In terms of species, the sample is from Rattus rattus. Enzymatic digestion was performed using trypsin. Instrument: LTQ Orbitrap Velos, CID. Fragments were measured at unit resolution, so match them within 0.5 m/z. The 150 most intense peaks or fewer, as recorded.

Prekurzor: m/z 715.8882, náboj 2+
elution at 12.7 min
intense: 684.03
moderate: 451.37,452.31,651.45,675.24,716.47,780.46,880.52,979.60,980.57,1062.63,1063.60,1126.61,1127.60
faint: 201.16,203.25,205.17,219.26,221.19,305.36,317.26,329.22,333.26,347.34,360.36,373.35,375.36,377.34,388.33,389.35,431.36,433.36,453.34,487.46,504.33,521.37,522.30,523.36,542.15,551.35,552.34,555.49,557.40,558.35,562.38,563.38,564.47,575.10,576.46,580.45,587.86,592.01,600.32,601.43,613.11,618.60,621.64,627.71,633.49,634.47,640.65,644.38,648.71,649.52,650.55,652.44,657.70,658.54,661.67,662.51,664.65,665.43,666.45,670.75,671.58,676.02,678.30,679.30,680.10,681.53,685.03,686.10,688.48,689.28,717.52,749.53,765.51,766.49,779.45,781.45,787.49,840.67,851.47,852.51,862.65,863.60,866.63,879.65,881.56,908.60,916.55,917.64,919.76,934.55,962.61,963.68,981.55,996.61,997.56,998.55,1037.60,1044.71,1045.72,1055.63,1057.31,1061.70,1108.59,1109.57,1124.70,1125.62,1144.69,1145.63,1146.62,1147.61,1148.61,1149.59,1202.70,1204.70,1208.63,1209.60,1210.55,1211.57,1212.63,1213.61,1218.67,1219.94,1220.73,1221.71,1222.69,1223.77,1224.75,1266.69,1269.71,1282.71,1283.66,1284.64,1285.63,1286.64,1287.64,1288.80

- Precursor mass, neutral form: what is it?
  The m/z less the proton mass (1.00728), all multiplied by 2, is 1429.762 Da.

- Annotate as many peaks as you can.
    651.45 y3
  780.46 b4
  451.37 y1
  980.57 b6
  979.60 y6
  452.31 b1
  880.52 y5
  652.44 y3 13C
  781.45 b4 13C
  766.49 y4
  551.35 b2
  665.43 b3
  981.55 b6 13C
  881.56 y5 13C
  666.45 b3 13C
  453.34 b1 13C
  552.34 b2 13C

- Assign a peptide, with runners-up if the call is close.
  [+304.2054]-M[+15.9949]VNDAEK[+304.2054]
Certainty: 0.99
Other contenders: none

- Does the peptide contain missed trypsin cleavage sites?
  It has none.

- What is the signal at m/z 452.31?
  At m/z 452.31: b1, corresponding to the first residue (M), charge 1+.

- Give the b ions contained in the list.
  b1, b2, b3, b4 and b6.